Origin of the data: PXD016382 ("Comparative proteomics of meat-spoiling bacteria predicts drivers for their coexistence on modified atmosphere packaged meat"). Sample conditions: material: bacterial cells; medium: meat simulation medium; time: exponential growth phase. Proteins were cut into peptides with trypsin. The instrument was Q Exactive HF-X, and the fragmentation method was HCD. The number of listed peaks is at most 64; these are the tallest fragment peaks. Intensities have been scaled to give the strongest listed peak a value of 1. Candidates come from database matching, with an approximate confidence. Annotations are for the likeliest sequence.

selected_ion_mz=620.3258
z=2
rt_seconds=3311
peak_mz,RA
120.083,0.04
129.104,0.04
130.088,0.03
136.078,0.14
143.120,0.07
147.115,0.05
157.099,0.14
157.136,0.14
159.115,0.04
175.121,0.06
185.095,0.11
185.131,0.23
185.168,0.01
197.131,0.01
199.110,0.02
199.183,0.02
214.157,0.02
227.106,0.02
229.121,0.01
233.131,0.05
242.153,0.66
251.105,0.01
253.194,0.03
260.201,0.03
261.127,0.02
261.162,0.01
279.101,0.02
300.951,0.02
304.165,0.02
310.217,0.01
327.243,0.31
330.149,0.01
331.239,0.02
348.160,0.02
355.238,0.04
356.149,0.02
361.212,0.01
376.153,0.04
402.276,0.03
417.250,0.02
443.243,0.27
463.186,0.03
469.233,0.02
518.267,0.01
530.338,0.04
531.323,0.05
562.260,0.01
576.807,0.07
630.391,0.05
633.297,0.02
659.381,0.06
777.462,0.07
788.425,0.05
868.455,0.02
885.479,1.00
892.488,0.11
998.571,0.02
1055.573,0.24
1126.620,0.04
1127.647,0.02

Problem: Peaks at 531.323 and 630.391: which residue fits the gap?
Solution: The distance between the peaks is 99.068, which fits the residue mass of valine (V), 99.068.

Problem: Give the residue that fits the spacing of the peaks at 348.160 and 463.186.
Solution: Observed difference: 115.026. Matching residue: aspartate (D). Residue mass: 115.027.

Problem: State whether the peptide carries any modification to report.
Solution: No, none to report.

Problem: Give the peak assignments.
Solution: 147.115 = y1 +K, 260.201 = y2 +I, 331.239 = y3 +A, 402.276 = y4 +A, 531.323 = y5 +E, 630.391 = y6 +V, 777.462 = y7 +F, 892.488 = y8 +D, 576.807 = y10^2+ +PY, 185.095 = b2 +SP, 348.160 = b3 +Y, 463.186 = b4 +D, 129.104 = y1-H2O, 130.088 = y1-NH3, 330.149 = b3-H2O, 157.099 = a2, 376.153 = int. PYD, 120.083 = imm F, 136.078 = imm Y

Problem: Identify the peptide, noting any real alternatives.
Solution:
1. SPYDFVEAAIK | 0.99
Further peaks fit a co-eluting peptide: LAGLPEELLER/2 at m/z 620.36, with 175.121 = y1, 185.131 = b2, 242.153 = b3, 304.165 = y2, 355.238 = b4, 417.250 = y3, 530.338 = y4, 659.381 = y5, 788.425 = y6, 885.479 = y7, 998.571 = y8, 1126.620 = y10